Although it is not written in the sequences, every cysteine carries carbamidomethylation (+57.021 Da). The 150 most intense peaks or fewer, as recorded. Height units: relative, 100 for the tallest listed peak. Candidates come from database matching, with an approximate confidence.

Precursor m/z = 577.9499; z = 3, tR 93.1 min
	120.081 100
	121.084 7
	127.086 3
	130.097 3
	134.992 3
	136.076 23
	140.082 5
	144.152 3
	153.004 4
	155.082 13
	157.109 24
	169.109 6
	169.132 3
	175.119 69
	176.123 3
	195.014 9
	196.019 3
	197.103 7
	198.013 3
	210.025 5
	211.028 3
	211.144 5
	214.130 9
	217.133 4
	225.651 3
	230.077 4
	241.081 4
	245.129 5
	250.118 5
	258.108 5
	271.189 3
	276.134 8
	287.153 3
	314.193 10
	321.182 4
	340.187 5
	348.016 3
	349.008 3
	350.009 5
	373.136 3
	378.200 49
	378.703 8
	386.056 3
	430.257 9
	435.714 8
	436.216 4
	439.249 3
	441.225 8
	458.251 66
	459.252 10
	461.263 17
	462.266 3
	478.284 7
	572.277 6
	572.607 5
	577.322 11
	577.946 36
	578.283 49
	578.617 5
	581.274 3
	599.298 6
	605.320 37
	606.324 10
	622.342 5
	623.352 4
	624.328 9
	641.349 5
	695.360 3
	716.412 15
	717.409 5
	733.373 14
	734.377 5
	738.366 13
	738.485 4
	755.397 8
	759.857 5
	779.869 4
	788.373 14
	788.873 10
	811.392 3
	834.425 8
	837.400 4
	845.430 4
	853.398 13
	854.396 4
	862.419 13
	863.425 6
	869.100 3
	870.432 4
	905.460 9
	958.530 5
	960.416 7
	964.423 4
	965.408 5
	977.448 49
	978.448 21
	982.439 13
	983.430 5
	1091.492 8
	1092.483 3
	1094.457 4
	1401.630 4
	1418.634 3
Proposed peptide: RGPFFQEDNYFRR
Certainty: very high
Alternatives: none
Mods: none; Molecular formula: C79H110N24O21; Calculated monoisotopic mass: 1730.8277 Da; Protein's organism: Leishmania tarentolae; Neutral mass: 1730.828 Da
Annotated peaks: y1 175.119 | y3 478.284 | y4 641.349 | y4++ 321.182 | y5 755.397 | y5++ 378.200 | y6 870.432 | y6++ 435.714 | y11++ 759.857 | y12++ 788.373 | b2 214.130 | b4 458.251 | b5 605.320 | b6 733.373 | b7 862.419 | b8 977.448 | b9 1091.492 | b11 1401.630 | y1-H2O 157.109 | y2-NH3 314.193 | y3-NH3 461.263 | y4-NH3 624.328 | y5-NH3 738.366 | y6-NH3 853.398 | y7-NH3 982.439 | y12-NH3++ 779.869 | b2-NH3 197.103 | b4-NH3 441.225 | b8-NH3 960.416 | a4 430.257 | a5 577.322 | a7 834.425 | p-NH3+++ 572.277 | p+++ 577.946 | internal GP-CO 127.086 | internal GP 155.082 | internal PF-CO 217.133 | internal DN 230.077 | internal PF 245.129 | internal QE 258.108 | internal FQ 276.134 | internal QED 373.136 | imm F 120.081 | imm Y 136.076 | imm F isotope 121.084 | y1 isotope 176.123 | y5++ isotope 378.703 | y6++ isotope 436.216 | b4 isotope 459.252 | y3-NH3 isotope 462.266 | p-NH3+++ isotope 572.607 | p+++ isotope 578.283 | p+++ 2nd isotope 578.617 | b5 isotope 606.324 | b6 isotope 734.377 | y12++ isotope 788.873 | y6-NH3 isotope 854.396 | b7 isotope 863.425 | b8 isotope 978.448

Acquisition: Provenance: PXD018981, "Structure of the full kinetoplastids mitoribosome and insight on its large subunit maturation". Species listed for the study: Leishmania tarentolae and Trypanosoma cruzi cruzi. The proteins underwent trypsin digestion. MS instrument: Q Exactive | fragmentation: HCD.